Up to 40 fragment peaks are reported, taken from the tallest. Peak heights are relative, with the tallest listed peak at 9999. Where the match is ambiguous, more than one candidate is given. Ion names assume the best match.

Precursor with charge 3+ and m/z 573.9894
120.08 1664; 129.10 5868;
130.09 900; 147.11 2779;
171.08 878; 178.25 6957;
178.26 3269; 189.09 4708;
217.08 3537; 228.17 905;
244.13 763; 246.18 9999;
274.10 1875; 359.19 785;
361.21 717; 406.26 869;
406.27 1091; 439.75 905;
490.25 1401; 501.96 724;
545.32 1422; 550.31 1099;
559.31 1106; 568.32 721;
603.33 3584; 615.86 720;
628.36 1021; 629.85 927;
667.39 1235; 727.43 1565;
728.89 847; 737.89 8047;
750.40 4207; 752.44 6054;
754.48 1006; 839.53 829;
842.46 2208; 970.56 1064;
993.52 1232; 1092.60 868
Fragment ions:
147.11 → y1 +K
246.18 → y2 +V
361.21 → y3 +D
490.25 → y4 +E
603.33 → y5 +L
750.40 → y6 +F
439.75 → y7++ +K
993.52 → y8 +D
1092.60 → y9 +V
667.39 → y11++ +KL
752.44 → y13++ +GL
501.96 → y13+++
217.08 → b2 +SE
274.10 → b3 +G
628.36 → b6 +LKL
727.43 → b7 +V
842.46 → b8 +D
970.56 → b9 +K
559.31 → b10++ +F
615.86 → b11++ +L
737.89 → b13++ +ED
129.10 → y1-H2O
130.09 → y1-NH3
228.17 → y2-H2O
550.31 → b10-H2O++
728.89 → b13-H2O++
189.09 → a2
244.13 → internal-DK
120.08 → immonium F
Suggested sequence: SEGLKLVDKFLEDVK - 0.99
Modifications: none
Calculated mass: 1718.9455 Da
Protein match: Alpha-1-antitrypsin (SERPINA1, P01009)
Taxon: Homo sapiens
Neutral mass: 1718.946 Da
Order not shown by the fragments: S1-E2, K5-L6

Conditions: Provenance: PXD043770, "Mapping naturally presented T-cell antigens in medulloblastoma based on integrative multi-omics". Sampled organism(s): Homo sapiens. Conditions of this sample: material: brain tumor tissue; clinical group: medulloblastoma; extract: HLA class II immunoprecipitation (Tü39 and L243). There was no protease digestion in this experiment. The measurements used Orbitrap Fusion Lumos as the mass spectrometer and HCD for fragmentation.